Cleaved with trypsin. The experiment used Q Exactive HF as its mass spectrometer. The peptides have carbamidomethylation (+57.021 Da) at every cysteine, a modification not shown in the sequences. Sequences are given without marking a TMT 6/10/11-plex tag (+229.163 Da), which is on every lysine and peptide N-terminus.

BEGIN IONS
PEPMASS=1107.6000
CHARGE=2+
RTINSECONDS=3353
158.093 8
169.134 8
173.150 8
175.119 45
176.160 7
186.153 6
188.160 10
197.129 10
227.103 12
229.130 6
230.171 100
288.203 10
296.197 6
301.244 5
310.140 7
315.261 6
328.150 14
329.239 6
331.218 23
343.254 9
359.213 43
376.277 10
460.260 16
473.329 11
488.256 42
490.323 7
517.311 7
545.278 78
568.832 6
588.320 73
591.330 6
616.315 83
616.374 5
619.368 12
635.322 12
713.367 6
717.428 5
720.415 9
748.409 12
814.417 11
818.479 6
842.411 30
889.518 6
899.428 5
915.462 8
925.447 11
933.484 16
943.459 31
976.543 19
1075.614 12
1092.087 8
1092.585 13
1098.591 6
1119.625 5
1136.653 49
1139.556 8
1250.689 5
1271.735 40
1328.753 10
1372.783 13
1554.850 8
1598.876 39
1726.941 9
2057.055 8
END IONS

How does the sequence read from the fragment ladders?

The precursor at m/z 1107.6000 with charge 2+ has a neutral mass of 2213.185 Da.

y ions, from the C-terminus, starting at water plus a proton (19.018):
y1 175.119: +156.101 = R
y 517.311: +342.192 = possibly R + W (order not shown)
y 616.374: +99.063 = V
y 717.428: +101.054 = T
y 818.479: +101.051 = T
y 889.518: +71.039 = A
y 976.543: +87.025 = S
y 1075.614: +99.071 = V
y 1271.735: +196.121 = possibly P + V (order not shown)
y 1372.783: +101.048 = T
y 1598.876: +226.093 = possibly E + P (order not shown)
y 1726.941: +128.065 = possibly Q, or A + G (order not shown)
Final y -> MH+: 487.25 = a mass that would fit E + E, after taking off the terminal +229.16

Stepping through the b ions from the N-terminus, beginning from a proton (1.007):
b1 359.213: +358.206 = E with the terminal +229.16
b2 488.256: +129.043 = E
b3 545.278: +57.022 = G
b4 616.315: +71.037 = A
b5 713.367: +97.052 = P
b6 842.411: +129.044 = E
b7 943.459: +101.048 = T

From these steps alone: EEGAPET[196.121 Da]VSATTV[342.192 Da]R.

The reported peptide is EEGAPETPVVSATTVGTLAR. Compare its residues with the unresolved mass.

196.121 Da is PV, whose residues add up to 196.121.
342.192 Da is GTLA, whose residues add up to 342.190.
The whole peptide comes to 2213.174 Da, against 2213.185 measured.

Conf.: 99%
Marked peaks: 175.119 = y1 | 517.311 = y5 | 616.374 = y6 | 717.428 = y7 | 818.479 = y8 | 889.518 = y9 | 976.543 = y10 | 1075.614 = y11 | 1271.735 = y13 | 1372.783 = y14 | 1598.876 = y16 | 1726.941 = y18 | 359.213 = b1 | 488.256 = b2 | 545.278 = b3 | 616.315 = b4 | 713.367 = b5 | 842.411 = b6 | 943.459 = b7 | 158.093 = y1-NH3 | 229.130 = y2-NH3 | 925.447 = b7-H2O | 331.218 = a1 | 460.260 = a2 | 588.320 = a4 | 814.417 = a6 | 915.462 = a7 | 1098.591 = precursor-H2O++ | 169.134 = PV-CO internal | 197.129 = PV internal | 227.103 = PE internal | 296.197 = PVV internal | 310.140 = PET-H2O internal | 328.150 = PET internal | 230.171 = whole tag